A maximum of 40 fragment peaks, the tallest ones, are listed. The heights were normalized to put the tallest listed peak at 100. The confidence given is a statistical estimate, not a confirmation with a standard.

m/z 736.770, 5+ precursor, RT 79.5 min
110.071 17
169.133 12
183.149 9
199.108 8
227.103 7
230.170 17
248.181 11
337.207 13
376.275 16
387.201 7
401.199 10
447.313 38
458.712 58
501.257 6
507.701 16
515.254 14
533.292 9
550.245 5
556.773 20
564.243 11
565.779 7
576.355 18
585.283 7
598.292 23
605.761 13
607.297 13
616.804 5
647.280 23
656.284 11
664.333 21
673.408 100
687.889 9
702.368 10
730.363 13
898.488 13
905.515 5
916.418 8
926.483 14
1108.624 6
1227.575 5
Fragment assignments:
* 376.28 = y1+
* 447.31 = y2+
* 576.36 = y3+
* 673.41 = y4+
* 337.21 = y4++
* 507.70 = b6++
* 564.24 = b7++
* 533.29 = b3-H3PO4+
* 664.33 = b4-H3PO4+
* 401.20 = b5-H3PO4++
* 916.42 = b6-H3PO4+
* 458.71 = b6-H3PO4++
* 515.25 = b7-H3PO4++
* 565.78 = b8-H3PO4++
* 605.76 = b8-H2O++
* 656.28 = b9-H2O++
* 199.11 = EP-CO internal
* 227.10 = EP internal
* 110.07 = imm(H)
* 230.17 = cleaved tag
Assignment: [+229.1629]-S[+79.9663]FSMHDLTTIQGDEPVGQRPYQPLPEAK[+229.1629] (confidence 45%); alternatively [+229.1629]-SFS[+79.9663]MHDLTTIQGDEPVGQRPYQPLPEAK[+229.1629] (confidence 45%)
The doubt is over which residue is modified.
From protein: Receptor expression-enhancing protein 3 (REEP3, Q6NUK4) | Residues: 150-177 | Neutral mass: 3678.814 Da

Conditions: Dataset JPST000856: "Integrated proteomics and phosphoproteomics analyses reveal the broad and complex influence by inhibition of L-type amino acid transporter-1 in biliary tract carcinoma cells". The sample was prepared from Homo sapiens. The sample: strain: KKU-213; material: biliary tract cancer cells; extract: IMAC phosphopeptide enrichment. Proteolytic enzyme: trypsin. Instrument of acquisition: Q Exactive.